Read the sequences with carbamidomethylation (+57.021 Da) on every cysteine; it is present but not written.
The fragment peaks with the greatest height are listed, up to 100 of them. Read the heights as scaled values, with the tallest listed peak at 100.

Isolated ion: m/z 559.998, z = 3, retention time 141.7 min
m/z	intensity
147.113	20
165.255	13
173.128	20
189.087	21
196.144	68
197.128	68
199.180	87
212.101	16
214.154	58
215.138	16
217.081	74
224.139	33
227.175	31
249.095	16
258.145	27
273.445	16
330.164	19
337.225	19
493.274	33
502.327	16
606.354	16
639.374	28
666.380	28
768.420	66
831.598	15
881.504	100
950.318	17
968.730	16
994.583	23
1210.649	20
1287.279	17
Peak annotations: y1 = 147.113, y4 = 502.327, y5 = 639.374, y6 = 768.420, y7 = 881.504, y8 = 994.583, y10 = 1210.649, y2-18 = 258.145, b2-18 = 224.139, b3-18 = 337.225, b6-18 = 666.380, a2 = 214.154, int SE-28 = 189.087, int LL-28 = 199.180, int SE = 217.081, int LL = 227.175, int LSE = 330.164, int LLEH = 493.274
Possible peptides:
- QLLLSELLEHLLEK | 99%
Chemical formula: C77H132N18O23 | Explained intensity: 69% | From protein: Caspase-2 (CASP2, P42575) | Taxon: Homo sapiens | Precursor neutral mass: 1676.972 Da | Order not fixed by the main ion series: Q1-L4, S5-E6, L11-E13

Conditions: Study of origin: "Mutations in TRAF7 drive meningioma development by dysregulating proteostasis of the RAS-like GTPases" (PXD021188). Sample: Homo sapiens. Sample conditions: material: primary meningeal cells; extract: tryptic digest, total proteome. Peptides were produced with trypsin as the protease. For these measurements the instrument was Q Exactive HF.